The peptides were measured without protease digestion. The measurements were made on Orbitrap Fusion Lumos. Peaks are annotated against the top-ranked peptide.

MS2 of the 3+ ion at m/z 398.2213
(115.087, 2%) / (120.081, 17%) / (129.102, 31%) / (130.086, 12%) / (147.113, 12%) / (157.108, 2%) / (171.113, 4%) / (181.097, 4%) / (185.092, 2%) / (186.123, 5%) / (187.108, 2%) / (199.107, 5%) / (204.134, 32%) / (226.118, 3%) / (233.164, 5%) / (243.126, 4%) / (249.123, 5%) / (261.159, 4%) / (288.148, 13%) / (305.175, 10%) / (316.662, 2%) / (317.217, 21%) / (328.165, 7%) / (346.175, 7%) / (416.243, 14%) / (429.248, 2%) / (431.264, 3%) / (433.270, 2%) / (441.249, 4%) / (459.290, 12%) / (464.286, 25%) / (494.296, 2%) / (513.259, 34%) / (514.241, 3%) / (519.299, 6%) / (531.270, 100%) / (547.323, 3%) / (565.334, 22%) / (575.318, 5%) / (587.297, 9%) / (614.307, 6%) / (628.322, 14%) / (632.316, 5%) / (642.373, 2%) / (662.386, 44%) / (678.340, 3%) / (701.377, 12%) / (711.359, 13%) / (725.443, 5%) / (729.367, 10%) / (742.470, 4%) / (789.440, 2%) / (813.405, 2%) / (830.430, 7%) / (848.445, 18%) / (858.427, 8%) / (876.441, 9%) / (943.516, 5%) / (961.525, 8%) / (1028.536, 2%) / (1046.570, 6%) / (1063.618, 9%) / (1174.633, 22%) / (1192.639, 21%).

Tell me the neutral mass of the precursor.
Neutral mass: 1191.642 Da; formula: (m/z − 1.00728) × 3.

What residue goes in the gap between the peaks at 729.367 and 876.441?
A gap of 147.074 fits phenylalanine (F), residue mass 147.068.

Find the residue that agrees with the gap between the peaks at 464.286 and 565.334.
Taking the difference yields 101.048, in agreement with threonine (T), residue mass 101.048.

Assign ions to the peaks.
120.081 imm. F
129.102 y1-H2O
130.086 y1-NH3
147.113 y1
171.113 int LG
181.097 int PT-H2O
186.123 y2-H2O
187.108 y2-NH3
199.107 int PT
204.134 y2
233.164 int FL-CO
249.123 int TF
261.159 int FL
288.148 b2
317.217 y3
328.165 int PTF-H2O
346.175 int PTF
416.243 b3
464.286 y4
513.259 b4-H2O
514.241 b4-NH3
531.270 b4
547.323 y5-H2O
565.334 y5
628.322 b5
662.386 y6
701.377 a6
711.359 b6-H2O
729.367 b6
848.445 a7
858.427 b7-H2O
876.441 b7
1028.536 b9-H2O

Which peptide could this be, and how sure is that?
RMKDPTFLGK, 99%

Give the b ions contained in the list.
b2, b3, b4, b5, b6 and b7.

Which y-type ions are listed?
y1, y2, y3, y4, y5 and y6.

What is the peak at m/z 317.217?
The ion y3 gives the peak at m/z 317.217; it corresponds to the last 3 residues (LGK), charge 1+.